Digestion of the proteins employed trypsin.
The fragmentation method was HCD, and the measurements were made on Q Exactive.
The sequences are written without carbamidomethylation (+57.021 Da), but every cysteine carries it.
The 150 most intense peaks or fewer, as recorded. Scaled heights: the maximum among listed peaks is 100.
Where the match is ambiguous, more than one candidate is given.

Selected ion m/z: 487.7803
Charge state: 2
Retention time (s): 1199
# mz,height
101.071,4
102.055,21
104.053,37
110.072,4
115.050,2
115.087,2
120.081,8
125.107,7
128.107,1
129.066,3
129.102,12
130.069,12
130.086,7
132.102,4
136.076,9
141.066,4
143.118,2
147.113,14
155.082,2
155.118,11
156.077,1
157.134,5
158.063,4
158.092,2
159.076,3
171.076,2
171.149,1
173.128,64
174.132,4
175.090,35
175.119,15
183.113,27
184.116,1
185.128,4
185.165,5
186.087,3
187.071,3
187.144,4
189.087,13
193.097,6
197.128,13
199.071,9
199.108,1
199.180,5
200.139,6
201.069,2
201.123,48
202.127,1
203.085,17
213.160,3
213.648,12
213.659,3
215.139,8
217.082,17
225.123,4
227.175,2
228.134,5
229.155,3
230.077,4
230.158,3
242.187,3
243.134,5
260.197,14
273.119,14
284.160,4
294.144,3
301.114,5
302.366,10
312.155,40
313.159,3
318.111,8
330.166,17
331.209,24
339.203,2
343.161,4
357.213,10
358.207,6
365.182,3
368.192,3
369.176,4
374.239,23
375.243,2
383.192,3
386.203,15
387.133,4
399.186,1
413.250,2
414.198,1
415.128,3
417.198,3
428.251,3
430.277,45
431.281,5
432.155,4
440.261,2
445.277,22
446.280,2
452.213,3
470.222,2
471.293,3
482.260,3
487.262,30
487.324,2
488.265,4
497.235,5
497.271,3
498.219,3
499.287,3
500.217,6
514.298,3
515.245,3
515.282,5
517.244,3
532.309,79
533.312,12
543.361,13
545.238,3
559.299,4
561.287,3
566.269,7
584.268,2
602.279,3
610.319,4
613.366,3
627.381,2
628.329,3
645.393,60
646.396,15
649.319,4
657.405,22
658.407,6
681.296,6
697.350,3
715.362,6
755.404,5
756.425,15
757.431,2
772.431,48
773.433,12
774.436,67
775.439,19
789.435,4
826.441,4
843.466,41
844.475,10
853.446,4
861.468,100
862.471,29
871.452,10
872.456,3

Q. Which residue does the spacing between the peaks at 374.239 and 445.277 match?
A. Delta = 71.038; match: alanine (A) (residue mass 71.037).

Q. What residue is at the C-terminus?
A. It is lysine (K).

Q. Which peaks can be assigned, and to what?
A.
mz,ion
147.113,y1 +K
260.197,y2 +L
374.239,y3 +N
445.277,y4 +A
532.309,y5 +S
645.393,y6 +L
774.436,y7 +E
861.468,y8 +S
201.123,b2 +LS
330.166,b3 +E
715.362,b7
129.102,y1-H2O
130.086,y1-NH3
242.187,y2-H2O
357.213,y3-NH3
428.251,y4-NH3
514.298,y5-H2O
515.282,y5-NH3
627.381,y6-H2O
756.425,y7-H2O
183.113,b2-H2O
312.155,b3-H2O
697.350,b7-H2O
173.128,a2
141.066,internal SA-H2O
158.092,internal AN-CO
159.076,internal SA
186.087,internal AN
189.087,internal SE-CO
199.071,internal SE-H2O
200.139,internal NL-CO
215.139,internal EL-CO
217.082,internal SE
225.123,internal EL-H2O
228.134,internal NL
243.134,internal EL
273.119,internal SAN
386.203,internal LSAN
417.198,internal SELS
102.055,imm E
174.132,a2 iso1
184.116,b2-H2O iso1
202.127,b2 iso1
313.159,b3-H2O iso1
375.243,y3 iso1
446.280,y4 iso1
533.312,y5 iso1
646.396,y6 iso1
757.431,y7-H2O iso1
775.439,y7 iso1
862.471,y8 iso1

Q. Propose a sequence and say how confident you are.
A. LSELSANLK
Reliability: 0.99

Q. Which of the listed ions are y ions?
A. y1, y2, y3, y4, y5, y6, y7 and y8.